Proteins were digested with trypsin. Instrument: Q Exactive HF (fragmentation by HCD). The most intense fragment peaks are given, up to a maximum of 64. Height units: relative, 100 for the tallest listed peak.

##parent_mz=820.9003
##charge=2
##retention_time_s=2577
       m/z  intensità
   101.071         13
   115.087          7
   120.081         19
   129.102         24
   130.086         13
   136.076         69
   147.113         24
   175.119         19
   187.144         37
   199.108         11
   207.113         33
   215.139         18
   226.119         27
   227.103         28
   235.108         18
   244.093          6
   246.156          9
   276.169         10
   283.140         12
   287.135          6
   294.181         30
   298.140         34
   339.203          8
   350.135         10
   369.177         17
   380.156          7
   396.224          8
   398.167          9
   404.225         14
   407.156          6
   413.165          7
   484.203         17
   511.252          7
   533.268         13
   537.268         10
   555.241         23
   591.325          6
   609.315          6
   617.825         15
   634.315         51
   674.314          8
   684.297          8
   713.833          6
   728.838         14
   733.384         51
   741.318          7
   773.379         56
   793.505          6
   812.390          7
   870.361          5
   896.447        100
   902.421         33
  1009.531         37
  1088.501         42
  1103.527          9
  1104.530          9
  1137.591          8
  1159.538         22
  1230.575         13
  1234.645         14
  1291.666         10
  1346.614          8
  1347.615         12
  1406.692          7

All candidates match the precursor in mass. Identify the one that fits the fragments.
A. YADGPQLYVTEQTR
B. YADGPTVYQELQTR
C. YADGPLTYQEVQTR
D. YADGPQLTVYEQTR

A, namely YADGPQLYVTEQTR. Per candidate, the matched b and y ions number 16 for A, 11 for B, 11 for C and 14 for D.

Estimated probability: 0.99
Marked peaks: 101.07 -> imm(Q) | 136.08 -> imm(Y) | 175.12 -> y1 | 207.11 -> a2 | 226.12 -> PQ internal | 235.11 -> b2 | 244.09 -> ADG internal | 276.17 -> y2 | 283.14 -> GPQ internal | 339.20 -> PQL internal | 350.14 -> b3 | 396.22 -> GPQL internal | 398.17 -> DGPQ internal | 404.23 -> y3 | 407.16 -> b4 | 533.27 -> y4 | 609.32 -> y10-NH3++ | 617.83 -> y10++ | 634.32 -> y5 | 733.38 -> y6 | 812.39 -> precursor-NH3++ | 896.45 -> y7 | 1009.53 -> y8 | 1137.59 -> y9 | 1234.65 -> y10 | 1291.67 -> y11 | 1347.62 -> b12-H2O | 1406.69 -> y12